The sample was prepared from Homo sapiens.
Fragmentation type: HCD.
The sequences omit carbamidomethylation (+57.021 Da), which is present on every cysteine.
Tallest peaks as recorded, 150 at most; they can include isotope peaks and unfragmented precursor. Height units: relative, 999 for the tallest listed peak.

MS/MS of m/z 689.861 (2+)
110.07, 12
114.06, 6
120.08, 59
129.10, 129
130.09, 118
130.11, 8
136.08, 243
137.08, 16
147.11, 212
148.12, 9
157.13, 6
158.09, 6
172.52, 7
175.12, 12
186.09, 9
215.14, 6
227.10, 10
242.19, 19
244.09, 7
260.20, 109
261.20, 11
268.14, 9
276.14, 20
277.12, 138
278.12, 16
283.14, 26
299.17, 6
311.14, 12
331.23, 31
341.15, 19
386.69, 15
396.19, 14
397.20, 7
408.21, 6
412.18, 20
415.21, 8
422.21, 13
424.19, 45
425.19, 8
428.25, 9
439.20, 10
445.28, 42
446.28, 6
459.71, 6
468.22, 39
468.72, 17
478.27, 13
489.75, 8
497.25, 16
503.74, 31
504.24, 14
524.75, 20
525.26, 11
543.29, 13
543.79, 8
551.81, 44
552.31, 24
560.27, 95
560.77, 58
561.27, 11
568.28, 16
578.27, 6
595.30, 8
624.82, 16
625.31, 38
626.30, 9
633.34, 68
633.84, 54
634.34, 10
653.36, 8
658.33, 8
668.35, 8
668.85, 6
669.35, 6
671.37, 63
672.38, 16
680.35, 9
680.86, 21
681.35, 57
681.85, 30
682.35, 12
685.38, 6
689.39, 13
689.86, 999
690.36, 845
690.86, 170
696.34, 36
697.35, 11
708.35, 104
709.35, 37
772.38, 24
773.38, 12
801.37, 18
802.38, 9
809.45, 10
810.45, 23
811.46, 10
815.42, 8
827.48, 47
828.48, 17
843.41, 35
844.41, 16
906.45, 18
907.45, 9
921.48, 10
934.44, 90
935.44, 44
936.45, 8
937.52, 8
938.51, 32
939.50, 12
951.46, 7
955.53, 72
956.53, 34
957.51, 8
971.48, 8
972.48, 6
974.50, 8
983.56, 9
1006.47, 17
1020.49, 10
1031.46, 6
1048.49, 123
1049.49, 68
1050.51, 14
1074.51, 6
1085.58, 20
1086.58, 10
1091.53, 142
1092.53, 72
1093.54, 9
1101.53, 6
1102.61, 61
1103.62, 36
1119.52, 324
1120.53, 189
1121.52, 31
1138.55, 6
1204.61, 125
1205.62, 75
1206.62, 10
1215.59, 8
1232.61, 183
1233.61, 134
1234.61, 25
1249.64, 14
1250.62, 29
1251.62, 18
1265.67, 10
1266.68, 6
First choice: [Acetyl]-AYFQRPENALK (0.99)
Bond coverage: 9 of 10 | Neutral mass: 1377.707 Da | Residues whose order the peaks leave open: P6-E7
Explained peaks: 147.11 = y1, 260.20 = y2, 331.23 = y3, 445.28 = y4, 671.37 = y6, 827.48 = y7, 955.53 = y8, 478.27 = y8++, 1102.61 = y9, 551.81 = y9++, 1265.67 = y10, 633.34 = y10++, 114.06 = b1, 277.12 = b2, 424.19 = b3, 708.35 = b5, 934.44 = b7, 1048.49 = b8, 524.75 = b8++, 1119.52 = b9, 560.27 = b9++, 1232.61 = b10, 129.10 = y1-H2O, 130.09 = y1-NH3, 242.19 = y2-H2O, 428.25 = y4-NH3, 653.36 = y6-H2O, 810.45 = y7-NH3, 937.52 = y8-H2O, 938.51 = y8-NH3, 1085.58 = y9-NH3, 543.29 = y9-NH3++, 624.82 = y10-NH3++, 1031.46 = b8-NH3, 396.19 = a3, 680.35 = a5, 906.45 = a7, 1020.49 = a8, 1091.53 = a9, 1204.61 = a10, 680.86 = precursor-H2O++, 681.35 = precursor-NH3++, 689.86 = precursor++, 158.09 = internal-NA-CO, 186.09 = internal-NA, 227.10 = internal-PE, 244.09 = internal-EN, 276.14 = internal-FQ, 283.14 = internal-YF-CO, 299.17 = internal-NAL, 311.14 = internal-YF, 341.15 = internal-PEN, 412.18 = internal-PENA, 439.20 = internal-YFQ, 497.25 = internal-RPEN, 595.30 = internal-YFQR, 120.08 = imm F, 136.08 = imm Y, 130.11 = y1-H2O isotope, 137.08 = imm Y isotope, 148.12 = y1 isotope, 261.20 = y2 isotope, 278.12 = b2 isotope, 397.20 = a3 isotope, 425.19 = b3 isotope, 446.28 = y4 isotope, 543.79 = y9-NH3++ isotope, 552.31 = y9++ isotope, 560.77 = b9++ isotope, 561.27 = b9++ 2nd isotope, 633.84 = y10++ isotope, 634.34 = y10++ 2nd isotope, 672.38 = y6 isotope, 681.85 = precursor-NH3++ isotope, 682.35 = precursor-NH3++ 2nd isotope, 690.36 = precursor++ isotope, 690.86 = precursor++ 2nd isotope, 709.35 = b5 isotope, 811.46 = y7-NH3 isotope, 828.48 = y7 isotope, 907.45 = a7 isotope, 935.44 = b7 isotope, 936.45 = b7 2nd isotope, 956.53 = y8 isotope, 1049.49 = b8 isotope, 1086.58 = y9-NH3 isotope, 1092.53 = a9 isotope, 1093.54 = a9 2nd isotope, 1103.62 = y9 isotope, 1120.53 = b9 isotope, 1121.52 = b9 2nd isotope, 1205.62 = a10 isotope, 1206.62 = a10 2nd isotope, 1233.61 = b10 isotope, 1234.61 = b10 2nd isotope